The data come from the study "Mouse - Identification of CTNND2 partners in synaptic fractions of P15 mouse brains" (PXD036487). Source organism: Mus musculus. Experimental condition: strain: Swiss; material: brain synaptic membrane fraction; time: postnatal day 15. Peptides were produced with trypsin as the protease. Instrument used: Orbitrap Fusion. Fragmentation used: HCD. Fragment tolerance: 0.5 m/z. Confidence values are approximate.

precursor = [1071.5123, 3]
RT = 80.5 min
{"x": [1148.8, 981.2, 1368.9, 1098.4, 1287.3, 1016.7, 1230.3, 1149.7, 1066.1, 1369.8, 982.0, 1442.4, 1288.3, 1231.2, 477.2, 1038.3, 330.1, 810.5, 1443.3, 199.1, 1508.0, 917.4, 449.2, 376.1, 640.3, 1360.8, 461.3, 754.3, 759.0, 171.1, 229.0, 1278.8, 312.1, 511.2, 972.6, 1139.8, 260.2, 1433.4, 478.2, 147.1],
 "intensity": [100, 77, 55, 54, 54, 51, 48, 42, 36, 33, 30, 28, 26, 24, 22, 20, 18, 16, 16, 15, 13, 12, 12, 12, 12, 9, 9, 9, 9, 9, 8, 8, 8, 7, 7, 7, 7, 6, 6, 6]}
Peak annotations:
y1	147.1
y2	260.2
y4	461.3
y9^2	511.2
y14^2	810.5
y17^2	981.2
y18^2	1016.7
y19^2	1098.4
y20^2	1148.8
y21^2	1230.3
y22^2	1287.3
y23^2	1368.9
y24^2	1442.4
y25^2	1508.0
y26^3	1038.3
b2	199.1
b3	330.1
b4	477.2
b5	640.3
b6	754.3
b7	917.4
y24-18^2	1433.4
b3-18	312.1
a2	171.1
a4	449.2
b4 M+1	478.2
Possible identities:
1. TPMFYNYTYAPEDTEVLRPYSNVSNLK: very strong, 99%
Mods: none
Formula: C146H214N34O46S
Monoisotopic mass: 3211.5172 Da
Intensity explained: 72%
Cleavages seen: 15 of 26
From protein: Myotubularin-related protein 5 (Sbf1, Q6ZPE2)
Location: 1564-1590
Taxon: Mus musculus
Measured neutral mass: 3211.515 Da
Stretches of unproven order: P11-D13, T14-R18, P19-V23, S24-N25